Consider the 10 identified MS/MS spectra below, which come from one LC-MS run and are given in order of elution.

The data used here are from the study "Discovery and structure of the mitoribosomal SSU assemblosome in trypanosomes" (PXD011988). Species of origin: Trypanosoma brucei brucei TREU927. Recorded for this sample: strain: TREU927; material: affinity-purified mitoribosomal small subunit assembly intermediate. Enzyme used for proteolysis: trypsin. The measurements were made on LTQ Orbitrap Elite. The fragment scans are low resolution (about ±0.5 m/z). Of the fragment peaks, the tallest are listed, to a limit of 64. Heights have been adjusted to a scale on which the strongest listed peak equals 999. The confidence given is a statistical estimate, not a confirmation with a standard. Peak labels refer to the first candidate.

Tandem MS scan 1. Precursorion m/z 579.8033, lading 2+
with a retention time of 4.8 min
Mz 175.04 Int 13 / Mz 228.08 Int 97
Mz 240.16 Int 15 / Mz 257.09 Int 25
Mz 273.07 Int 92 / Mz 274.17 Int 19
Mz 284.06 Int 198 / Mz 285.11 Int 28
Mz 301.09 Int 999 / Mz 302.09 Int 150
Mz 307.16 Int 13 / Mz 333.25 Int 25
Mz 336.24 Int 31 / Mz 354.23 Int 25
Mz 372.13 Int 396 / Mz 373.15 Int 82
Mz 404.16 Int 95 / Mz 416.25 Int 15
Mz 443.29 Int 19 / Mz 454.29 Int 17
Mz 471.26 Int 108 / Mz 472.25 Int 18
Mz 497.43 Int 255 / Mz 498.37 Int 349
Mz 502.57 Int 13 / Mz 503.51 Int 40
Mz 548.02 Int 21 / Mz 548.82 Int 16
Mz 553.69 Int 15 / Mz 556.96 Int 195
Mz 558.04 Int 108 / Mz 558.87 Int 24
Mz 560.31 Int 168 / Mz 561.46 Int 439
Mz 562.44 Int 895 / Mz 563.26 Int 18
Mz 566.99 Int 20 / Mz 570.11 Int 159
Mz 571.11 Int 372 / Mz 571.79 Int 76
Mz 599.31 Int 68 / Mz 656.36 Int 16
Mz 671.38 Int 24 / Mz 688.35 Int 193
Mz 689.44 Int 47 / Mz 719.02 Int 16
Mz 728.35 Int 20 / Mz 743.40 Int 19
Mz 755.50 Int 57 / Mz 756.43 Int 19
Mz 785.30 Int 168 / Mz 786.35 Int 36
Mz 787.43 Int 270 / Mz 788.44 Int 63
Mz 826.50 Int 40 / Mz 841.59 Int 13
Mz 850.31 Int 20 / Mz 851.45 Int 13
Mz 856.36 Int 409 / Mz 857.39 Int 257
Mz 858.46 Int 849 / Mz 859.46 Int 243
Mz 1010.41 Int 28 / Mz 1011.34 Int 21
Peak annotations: 273.07 (a2+); 284.06 (b2-NH3+); 301.09 (b2+); 333.25 (y3+); 354.23 (b3-H2O+); 372.13 (b3+); 373.15 (b3+ isotope); 404.16 (y4+); 471.26 (b4+); 472.25 (b4+ isotope); 498.37 (y10++); 560.31 (y6+); 571.11 (precursor-H2O++); 599.31 (b5+); 671.38 (y7-NH3+); 688.35 (y7+); 689.44 (y7+ isotope); 755.50 (b7+); 756.43 (b7+ isotope); 787.43 (y8+); 788.44 (y8+ isotope); 826.50 (b8+); 858.46 (y9+); 859.46 (y9+ isotope)
Matches:
1) YHAVQGVAGTR, probability 99%
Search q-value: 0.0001
Observed mass: 1157.592 Da

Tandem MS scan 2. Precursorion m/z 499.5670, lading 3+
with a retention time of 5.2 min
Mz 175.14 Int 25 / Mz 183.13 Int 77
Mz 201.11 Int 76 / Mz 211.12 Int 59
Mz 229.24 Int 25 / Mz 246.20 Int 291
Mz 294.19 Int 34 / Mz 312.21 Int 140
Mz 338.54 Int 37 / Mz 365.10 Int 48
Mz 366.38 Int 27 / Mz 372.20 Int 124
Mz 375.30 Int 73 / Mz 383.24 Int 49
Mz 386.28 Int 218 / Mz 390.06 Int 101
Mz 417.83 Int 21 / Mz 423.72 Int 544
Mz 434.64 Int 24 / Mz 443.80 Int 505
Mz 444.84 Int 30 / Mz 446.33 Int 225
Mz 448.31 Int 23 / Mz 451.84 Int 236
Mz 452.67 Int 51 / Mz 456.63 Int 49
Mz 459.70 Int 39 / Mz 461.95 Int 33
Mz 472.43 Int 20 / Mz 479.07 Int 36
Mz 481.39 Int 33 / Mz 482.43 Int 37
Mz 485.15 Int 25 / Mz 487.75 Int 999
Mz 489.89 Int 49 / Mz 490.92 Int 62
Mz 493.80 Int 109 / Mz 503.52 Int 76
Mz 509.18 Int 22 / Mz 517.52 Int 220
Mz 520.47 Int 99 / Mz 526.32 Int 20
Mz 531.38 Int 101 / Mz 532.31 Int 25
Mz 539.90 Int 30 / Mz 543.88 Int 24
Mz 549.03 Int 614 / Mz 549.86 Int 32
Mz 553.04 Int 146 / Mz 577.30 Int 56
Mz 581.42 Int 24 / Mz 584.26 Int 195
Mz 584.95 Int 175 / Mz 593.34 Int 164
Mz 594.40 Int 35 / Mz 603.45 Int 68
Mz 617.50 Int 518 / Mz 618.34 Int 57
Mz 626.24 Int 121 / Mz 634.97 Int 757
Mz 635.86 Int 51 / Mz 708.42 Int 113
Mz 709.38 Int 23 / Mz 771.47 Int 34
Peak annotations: 175.14 (y1+); 246.20 (y2+); 312.21 (b3-H2O+); 375.30 (y3+); 386.28 (b8-H2O++); 390.06 (y11+++); 443.80 (b9-H2O++); 446.33 (y4+); 451.84 (y8++); 493.80 (precursor-H2O+++); 517.52 (b10-H2O++); 520.47 (y9++); 549.03 (y10++); 553.04 (b11-H2O++); 584.26 (y11++); 593.34 (y5+); 594.40 (y5+ isotope); 617.50 (b12-H2O++); 634.97 (y12++); 708.42 (y6+); 709.38 (y6+ isotope)
Matches:
1) EVTAGHGHDFAEAR, probability 99%
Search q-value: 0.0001
Observed mass: 1495.679 Da

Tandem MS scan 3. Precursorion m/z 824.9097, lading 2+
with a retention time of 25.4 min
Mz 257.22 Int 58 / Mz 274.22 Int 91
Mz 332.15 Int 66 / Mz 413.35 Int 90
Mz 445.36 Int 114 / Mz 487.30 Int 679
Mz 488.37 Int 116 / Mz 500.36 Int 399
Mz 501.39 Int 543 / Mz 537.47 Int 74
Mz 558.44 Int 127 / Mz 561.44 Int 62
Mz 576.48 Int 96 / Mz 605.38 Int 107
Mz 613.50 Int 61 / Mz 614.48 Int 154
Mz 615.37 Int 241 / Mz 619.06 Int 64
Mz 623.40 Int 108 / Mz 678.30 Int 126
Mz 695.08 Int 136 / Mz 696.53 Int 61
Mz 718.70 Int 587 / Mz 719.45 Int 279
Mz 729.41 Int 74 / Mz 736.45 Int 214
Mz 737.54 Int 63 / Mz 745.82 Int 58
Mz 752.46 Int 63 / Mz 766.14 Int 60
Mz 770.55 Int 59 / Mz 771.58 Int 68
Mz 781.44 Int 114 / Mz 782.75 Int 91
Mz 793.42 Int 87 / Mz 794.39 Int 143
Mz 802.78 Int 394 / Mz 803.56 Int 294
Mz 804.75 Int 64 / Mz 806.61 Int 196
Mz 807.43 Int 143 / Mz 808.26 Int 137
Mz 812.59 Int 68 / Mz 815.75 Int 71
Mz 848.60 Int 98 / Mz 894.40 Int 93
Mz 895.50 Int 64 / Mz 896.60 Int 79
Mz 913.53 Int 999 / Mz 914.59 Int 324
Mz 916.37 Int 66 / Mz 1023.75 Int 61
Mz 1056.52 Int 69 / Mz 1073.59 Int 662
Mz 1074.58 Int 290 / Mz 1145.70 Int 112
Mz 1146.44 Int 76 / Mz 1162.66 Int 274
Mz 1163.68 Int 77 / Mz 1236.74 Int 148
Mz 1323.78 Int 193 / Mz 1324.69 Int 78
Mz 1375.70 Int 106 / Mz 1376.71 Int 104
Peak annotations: 413.35 (b4+); 487.30 (y4+); 488.37 (y4+ isotope); 537.47 (y10++); 558.44 (y5+ or b5-H2O+); 576.48 (b5+); 615.37 (y6+); 619.06 (y11++); 718.70 (y13++); 729.41 (y7+); 736.45 (b6+); 737.54 (b6+ isotope); 896.60 (y9-NH3+); 913.53 (y9+); 914.59 (y9+ isotope); 1056.52 (y10-NH3+); 1073.59 (y10+); 1145.70 (b11-NH3+); 1162.66 (b11+); 1163.68 (b11+ isotope); 1236.74 (y11+); 1323.78 (y12+); 1324.69 (y12+ isotope)
Matches:
1) VIISYC(cam)PSNGAPNTR, probability 99%
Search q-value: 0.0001
Observed mass: 1647.805 Da

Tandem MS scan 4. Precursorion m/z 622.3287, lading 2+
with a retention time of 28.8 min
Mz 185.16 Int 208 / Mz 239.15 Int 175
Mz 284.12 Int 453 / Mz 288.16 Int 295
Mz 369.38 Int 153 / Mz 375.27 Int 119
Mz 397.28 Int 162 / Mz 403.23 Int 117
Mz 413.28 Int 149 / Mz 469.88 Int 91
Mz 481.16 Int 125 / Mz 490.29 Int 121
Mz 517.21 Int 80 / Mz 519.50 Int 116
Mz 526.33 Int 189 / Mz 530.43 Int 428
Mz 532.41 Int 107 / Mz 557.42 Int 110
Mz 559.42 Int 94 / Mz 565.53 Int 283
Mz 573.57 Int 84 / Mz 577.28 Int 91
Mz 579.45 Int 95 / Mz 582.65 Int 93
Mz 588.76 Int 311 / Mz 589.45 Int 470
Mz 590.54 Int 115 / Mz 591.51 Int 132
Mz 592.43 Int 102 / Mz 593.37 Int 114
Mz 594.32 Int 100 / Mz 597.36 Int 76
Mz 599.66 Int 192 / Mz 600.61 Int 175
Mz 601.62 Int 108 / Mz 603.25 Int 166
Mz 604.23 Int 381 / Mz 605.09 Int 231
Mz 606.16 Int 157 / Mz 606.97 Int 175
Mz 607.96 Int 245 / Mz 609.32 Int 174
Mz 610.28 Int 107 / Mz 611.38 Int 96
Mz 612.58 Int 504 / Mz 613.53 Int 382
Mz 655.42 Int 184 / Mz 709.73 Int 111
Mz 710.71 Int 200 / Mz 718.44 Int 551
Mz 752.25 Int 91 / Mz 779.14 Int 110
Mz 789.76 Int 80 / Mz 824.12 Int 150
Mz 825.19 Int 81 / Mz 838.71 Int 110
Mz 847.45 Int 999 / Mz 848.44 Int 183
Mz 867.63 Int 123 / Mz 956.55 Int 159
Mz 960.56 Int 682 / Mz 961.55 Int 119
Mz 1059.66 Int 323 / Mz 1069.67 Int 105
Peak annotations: 185.16 (b2+); 284.12 (b3+); 288.16 (y2+); 369.38 (a4+); 397.28 (b4+); 403.23 (y3+); 526.33 (b5+); 530.43 (y9++); 532.41 (y4+); 589.45 (y5+); 590.54 (y5+ isotope); 655.42 (b6+); 718.44 (y6+); 847.45 (y7+); 848.44 (y7+ isotope); 956.55 (b9+); 960.56 (y8+); 961.55 (y8+ isotope); 1059.66 (y9+); 1069.67 (b10+)
Matches:
1) IAVIEEGEDIR, probability 99%
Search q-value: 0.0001
Observed mass: 1242.643 Da

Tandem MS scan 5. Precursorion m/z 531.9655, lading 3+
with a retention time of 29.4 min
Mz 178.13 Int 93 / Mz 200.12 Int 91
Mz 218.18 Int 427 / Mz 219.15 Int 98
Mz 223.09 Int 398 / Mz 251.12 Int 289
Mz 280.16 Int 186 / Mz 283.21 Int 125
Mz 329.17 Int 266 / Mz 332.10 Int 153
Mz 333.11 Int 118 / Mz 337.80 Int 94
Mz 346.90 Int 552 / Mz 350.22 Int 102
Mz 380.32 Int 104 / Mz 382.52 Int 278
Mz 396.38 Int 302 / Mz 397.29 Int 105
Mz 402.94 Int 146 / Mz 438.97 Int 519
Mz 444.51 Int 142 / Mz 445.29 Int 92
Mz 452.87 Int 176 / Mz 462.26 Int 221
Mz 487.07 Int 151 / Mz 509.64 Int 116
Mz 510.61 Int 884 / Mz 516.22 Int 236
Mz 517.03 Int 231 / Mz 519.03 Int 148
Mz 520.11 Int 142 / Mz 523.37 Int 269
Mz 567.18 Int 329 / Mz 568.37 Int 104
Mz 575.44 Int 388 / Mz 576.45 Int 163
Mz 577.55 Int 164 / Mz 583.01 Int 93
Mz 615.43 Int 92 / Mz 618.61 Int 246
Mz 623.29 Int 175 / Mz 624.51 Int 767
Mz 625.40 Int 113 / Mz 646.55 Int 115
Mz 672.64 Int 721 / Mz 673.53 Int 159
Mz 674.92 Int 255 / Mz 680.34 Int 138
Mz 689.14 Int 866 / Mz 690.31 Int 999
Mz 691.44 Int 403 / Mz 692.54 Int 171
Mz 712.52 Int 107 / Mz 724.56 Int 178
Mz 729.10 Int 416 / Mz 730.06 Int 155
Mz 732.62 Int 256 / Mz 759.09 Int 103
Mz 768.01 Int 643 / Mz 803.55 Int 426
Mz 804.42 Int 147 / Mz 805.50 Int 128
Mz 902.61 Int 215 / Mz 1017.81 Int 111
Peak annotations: 200.12 (y2-H2O+); 218.18 (y2+); 223.09 (a2+); 251.12 (b2+); 329.17 (y3-H2O+); 346.90 (b6++); 350.22 (b3+); 396.38 (b7++); 452.87 (b8++); 462.26 (y4+); 510.61 (b9++); 567.18 (b10++); 575.44 (y5+); 576.45 (y5+ isotope); 577.55 (b5+); 623.29 (y11++); 624.51 (b11++); 672.64 (y12++); 689.14 (b12++); 690.31 (y6+); 691.44 (y6+ isotope); 724.56 (b13++); 729.10 (y13++); 803.55 (y7+); 804.42 (y7+ isotope); 902.61 (y8+)
Matches:
1) HIVKVDVLDLDEAK, probability 99%
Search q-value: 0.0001
Observed mass: 1592.875 Da

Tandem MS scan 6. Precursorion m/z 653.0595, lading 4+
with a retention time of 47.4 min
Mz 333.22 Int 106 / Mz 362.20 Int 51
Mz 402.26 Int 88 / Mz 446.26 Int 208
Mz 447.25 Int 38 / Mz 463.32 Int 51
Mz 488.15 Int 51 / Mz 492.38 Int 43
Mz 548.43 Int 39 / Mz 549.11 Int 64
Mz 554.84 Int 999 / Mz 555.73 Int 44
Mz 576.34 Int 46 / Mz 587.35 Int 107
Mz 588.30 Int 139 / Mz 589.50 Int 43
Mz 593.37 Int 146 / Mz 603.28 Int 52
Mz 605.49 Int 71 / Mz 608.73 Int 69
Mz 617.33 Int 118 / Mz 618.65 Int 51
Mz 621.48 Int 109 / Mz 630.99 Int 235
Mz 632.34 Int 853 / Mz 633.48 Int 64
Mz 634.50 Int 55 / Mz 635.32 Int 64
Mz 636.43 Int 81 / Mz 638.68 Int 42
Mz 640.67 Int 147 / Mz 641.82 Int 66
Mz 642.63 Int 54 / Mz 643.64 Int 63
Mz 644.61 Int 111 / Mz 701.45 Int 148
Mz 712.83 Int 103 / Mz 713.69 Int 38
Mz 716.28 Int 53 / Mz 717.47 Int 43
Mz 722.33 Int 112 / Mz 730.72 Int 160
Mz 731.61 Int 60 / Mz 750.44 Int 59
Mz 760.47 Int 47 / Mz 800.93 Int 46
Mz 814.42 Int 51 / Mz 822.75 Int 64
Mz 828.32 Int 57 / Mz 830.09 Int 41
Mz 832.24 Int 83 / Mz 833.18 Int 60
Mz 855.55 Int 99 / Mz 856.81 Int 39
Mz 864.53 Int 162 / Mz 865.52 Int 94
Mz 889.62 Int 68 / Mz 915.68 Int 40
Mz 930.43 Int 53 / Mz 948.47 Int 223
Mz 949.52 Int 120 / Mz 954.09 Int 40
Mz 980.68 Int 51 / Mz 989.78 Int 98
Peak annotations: 333.22 (y3+); 402.26 (b4-H2O+); 446.26 (y4+); 447.25 (y4+ isotope); 554.84 (y13+++ or b13+++); 593.37 (b14+++ or y14+++); 617.33 (b10++); 632.34 (y5+); 633.48 (y5+ isotope); 636.43 (b15+++); 814.42 (y7-H2O+); 832.24 (b13++ or y7+); 948.47 (b8+); 949.52 (b8+ isotope); 954.09 (b15++); 989.78 (b16++)
Matches:
1) GSFQHYLDERDKWDEAWITGR, probability 99%
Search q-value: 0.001
Observed mass: 2608.209 Da

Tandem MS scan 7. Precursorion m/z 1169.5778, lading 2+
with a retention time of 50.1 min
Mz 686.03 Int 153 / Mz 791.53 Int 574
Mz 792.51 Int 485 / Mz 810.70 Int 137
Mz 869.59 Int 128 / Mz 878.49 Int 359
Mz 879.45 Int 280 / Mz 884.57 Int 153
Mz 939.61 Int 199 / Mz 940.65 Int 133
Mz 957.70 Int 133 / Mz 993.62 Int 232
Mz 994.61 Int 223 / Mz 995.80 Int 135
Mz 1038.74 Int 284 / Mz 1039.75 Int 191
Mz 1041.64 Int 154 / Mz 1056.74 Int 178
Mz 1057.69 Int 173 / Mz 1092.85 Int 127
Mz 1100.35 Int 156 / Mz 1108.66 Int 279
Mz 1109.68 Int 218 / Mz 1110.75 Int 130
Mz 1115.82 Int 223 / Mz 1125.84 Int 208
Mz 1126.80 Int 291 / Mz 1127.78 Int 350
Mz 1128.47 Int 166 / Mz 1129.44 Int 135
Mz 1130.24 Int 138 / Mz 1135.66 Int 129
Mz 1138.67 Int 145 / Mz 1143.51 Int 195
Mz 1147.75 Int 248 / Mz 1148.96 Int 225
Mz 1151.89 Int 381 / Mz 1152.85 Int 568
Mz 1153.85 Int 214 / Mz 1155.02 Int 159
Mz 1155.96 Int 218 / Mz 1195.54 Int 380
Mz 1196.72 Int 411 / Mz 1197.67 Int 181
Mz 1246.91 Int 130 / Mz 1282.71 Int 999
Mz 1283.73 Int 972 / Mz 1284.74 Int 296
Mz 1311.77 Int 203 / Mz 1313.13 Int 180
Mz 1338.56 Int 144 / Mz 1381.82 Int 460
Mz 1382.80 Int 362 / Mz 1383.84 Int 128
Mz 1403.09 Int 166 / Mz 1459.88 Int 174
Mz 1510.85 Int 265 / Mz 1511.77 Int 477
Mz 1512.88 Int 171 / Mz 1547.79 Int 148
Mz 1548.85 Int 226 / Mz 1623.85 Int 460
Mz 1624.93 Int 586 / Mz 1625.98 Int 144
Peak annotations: 791.53 (y7+); 810.70 (b9-H2O+); 878.49 (y8+); 939.61 (b10-H2O+); 940.65 (b10-H2O+ isotope); 957.70 (b10+); 993.62 (y9+); 1038.74 (b11-H2O+); 1039.75 (b11-H2O+ isotope); 1056.74 (b11+); 1108.66 (y10+); 1109.68 (y10+ isotope); 1125.84 (b12-H2O+); 1195.54 (y11+); 1282.71 (y12+); 1283.73 (y12+ isotope); 1381.82 (y13+); 1382.80 (y13+ isotope); 1510.85 (y14+); 1547.79 (b16+); 1623.85 (y15+)
Matches:
1) VASISGTVLEVSSDDSPSTTVMR, probability 90%
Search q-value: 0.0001
Observed mass: 2337.141 Da

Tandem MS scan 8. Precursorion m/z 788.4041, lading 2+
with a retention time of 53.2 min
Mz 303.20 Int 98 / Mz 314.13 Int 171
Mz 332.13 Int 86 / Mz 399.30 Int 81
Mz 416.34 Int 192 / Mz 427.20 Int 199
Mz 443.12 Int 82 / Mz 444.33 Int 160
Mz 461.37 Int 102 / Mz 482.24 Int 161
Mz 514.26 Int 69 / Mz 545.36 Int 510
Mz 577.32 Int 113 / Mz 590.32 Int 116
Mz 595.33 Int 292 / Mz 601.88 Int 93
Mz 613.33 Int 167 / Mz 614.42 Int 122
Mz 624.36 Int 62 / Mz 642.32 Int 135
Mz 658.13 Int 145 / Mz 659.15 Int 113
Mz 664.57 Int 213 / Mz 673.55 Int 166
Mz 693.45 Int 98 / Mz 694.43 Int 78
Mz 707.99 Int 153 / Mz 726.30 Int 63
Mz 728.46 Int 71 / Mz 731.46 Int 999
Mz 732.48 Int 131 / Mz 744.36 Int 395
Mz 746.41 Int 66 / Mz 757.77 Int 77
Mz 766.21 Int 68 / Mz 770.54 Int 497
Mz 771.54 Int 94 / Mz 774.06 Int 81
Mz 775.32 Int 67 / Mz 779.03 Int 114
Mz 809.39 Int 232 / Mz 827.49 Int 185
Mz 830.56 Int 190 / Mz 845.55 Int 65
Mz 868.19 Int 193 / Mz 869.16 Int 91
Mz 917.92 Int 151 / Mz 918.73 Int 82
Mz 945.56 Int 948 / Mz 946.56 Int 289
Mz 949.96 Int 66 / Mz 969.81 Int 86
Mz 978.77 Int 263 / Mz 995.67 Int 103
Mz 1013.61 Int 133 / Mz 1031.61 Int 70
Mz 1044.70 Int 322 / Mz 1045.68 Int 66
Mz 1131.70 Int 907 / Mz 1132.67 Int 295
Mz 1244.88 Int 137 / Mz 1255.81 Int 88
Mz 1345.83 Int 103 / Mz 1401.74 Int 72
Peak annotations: 303.20 (y2+); 314.13 (b3-H2O+); 332.13 (b3+); 399.30 (y3-NH3+); 416.34 (y3+); 427.20 (b4-H2O+); 514.26 (b5-H2O+); 545.36 (y4+); 613.33 (b6-H2O+); 673.55 (y11++); 728.46 (b7-H2O+); 731.46 (y5+); 732.48 (y5+ isotope); 746.41 (b7+); 827.49 (b8-H2O+); 830.56 (y6+); 845.55 (b8+); 945.56 (y7+); 946.56 (y7+ isotope); 1013.61 (b9-H2O+); 1031.61 (b9+); 1044.70 (y8+); 1045.68 (y8+ isotope); 1131.70 (y9+); 1132.67 (y9+ isotope); 1244.88 (y10+); 1345.83 (y11+); 1401.74 (b12+)
Matches:
1) TETISVDVWELQR, probability 99%
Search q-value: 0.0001
Observed mass: 1574.794 Da

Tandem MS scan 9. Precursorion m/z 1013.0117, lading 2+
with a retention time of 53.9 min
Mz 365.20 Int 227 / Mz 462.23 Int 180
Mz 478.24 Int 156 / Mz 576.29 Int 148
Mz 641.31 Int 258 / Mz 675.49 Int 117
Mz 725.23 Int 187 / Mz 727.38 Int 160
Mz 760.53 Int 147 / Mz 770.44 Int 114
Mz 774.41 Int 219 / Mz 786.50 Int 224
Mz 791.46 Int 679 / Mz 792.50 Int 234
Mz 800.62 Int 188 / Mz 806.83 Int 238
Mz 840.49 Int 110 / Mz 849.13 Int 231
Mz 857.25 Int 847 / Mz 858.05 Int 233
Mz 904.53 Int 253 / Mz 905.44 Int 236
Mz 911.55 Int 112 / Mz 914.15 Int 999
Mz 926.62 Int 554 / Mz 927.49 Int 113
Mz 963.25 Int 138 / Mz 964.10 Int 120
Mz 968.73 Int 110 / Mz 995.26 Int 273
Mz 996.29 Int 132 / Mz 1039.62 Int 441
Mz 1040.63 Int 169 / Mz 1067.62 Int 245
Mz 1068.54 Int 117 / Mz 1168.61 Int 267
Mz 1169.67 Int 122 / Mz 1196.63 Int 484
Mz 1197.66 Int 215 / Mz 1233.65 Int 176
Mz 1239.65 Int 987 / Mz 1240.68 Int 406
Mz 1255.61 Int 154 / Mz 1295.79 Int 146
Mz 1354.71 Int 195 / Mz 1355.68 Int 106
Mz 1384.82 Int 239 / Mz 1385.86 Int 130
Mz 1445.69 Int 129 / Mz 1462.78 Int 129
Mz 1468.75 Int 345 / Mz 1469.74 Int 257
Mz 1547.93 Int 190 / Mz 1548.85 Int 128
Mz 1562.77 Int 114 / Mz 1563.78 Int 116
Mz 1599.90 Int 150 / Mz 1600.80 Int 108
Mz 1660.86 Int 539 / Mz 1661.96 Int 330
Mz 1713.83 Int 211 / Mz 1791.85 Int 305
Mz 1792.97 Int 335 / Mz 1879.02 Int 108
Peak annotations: 365.20 (y3+); 478.24 (y4+); 641.31 (y5+); 770.44 (y6+); 774.41 (b13++); 786.50 (b7+); 791.46 (y13-H2O++); 800.62 (y13++); 840.49 (b8-NH3+); 857.25 (y14++ or b8+); 914.15 (y15++); 926.62 (y7+); 927.49 (y7+ isotope); 1039.62 (y8+); 1040.63 (y8+ isotope); 1168.61 (y9+); 1169.67 (y9+ isotope); 1239.65 (y10+); 1240.68 (y10+ isotope); 1255.61 (b11+); 1354.71 (y11+); 1355.68 (y11+ isotope); 1384.82 (b12+); 1385.86 (b12+ isotope); 1468.75 (y12+); 1469.74 (y12+ isotope); 1599.90 (y13+); 1600.80 (y13+ isotope); 1660.86 (b14+); 1661.96 (b14+ isotope); 1713.83 (y14+); 1791.85 (b15+); 1792.97 (b15+ isotope); 1879.02 (b16+)
Matches:
1) VVLNMNDAEIREYLMSK, probability 99%
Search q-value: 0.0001
Observed mass: 2024.009 Da

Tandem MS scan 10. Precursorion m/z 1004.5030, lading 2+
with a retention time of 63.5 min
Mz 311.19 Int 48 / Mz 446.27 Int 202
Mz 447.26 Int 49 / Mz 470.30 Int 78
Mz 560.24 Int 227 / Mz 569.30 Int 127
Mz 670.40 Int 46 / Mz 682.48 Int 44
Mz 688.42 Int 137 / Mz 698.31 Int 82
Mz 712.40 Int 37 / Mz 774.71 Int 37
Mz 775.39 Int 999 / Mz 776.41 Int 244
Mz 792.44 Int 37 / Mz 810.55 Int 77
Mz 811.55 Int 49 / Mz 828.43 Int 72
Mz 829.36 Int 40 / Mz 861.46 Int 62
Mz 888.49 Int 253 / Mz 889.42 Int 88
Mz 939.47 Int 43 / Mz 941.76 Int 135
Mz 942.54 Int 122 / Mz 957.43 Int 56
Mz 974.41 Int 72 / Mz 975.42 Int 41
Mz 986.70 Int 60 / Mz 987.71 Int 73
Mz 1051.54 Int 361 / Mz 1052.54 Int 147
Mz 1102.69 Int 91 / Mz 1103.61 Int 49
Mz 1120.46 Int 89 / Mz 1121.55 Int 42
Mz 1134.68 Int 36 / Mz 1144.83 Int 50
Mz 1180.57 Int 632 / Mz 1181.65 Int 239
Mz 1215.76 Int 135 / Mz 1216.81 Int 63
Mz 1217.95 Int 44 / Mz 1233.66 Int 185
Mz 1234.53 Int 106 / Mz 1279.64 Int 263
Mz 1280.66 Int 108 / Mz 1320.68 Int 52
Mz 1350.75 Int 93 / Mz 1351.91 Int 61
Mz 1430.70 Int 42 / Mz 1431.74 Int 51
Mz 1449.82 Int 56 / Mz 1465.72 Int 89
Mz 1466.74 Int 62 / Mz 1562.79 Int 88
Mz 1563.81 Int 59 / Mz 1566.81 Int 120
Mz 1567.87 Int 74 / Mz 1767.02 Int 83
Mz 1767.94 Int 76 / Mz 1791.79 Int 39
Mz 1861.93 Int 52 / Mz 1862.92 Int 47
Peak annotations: 311.19 (b3-H2O+); 446.27 (y4+); 447.26 (y4+ isotope); 560.24 (y5+); 670.40 (y6-H2O+); 688.42 (y6+); 712.40 (b7-NH3+); 775.39 (y7+); 776.41 (y7+ isotope); 810.55 (b8-H2O+); 828.43 (b8+); 829.36 (b8+ isotope); 888.49 (y8+); 889.42 (y8+ isotope); 939.47 (b9-H2O+); 957.43 (b9+); 1051.54 (y9+); 1052.54 (y9+ isotope); 1102.69 (b10-H2O+); 1120.46 (b10+); 1121.55 (b10+ isotope); 1180.57 (y10+); 1181.65 (y10+ isotope); 1215.76 (b11-H2O+); 1216.81 (b11-H2O+ isotope); 1233.66 (b11+); 1234.53 (b11+ isotope); 1279.64 (y11+); 1280.66 (y11+ isotope); 1320.68 (b12+); 1350.75 (y12+); 1351.91 (y12+ isotope); 1430.70 (b13-H2O+); 1431.74 (b13-NH3+); 1465.72 (y13+); 1466.74 (y13+ isotope); 1562.79 (b14+); 1563.81 (b14+ isotope); 1566.81 (y14+); 1567.87 (y14+ isotope); 1767.02 (y16+); 1767.94 (y16+ isotope); 1861.93 (b17+); 1862.92 (b17+ isotope)
Matches:
1) IQSITDAVEYISQNPMAK, probability 99%
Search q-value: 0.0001
Observed mass: 2006.991 Da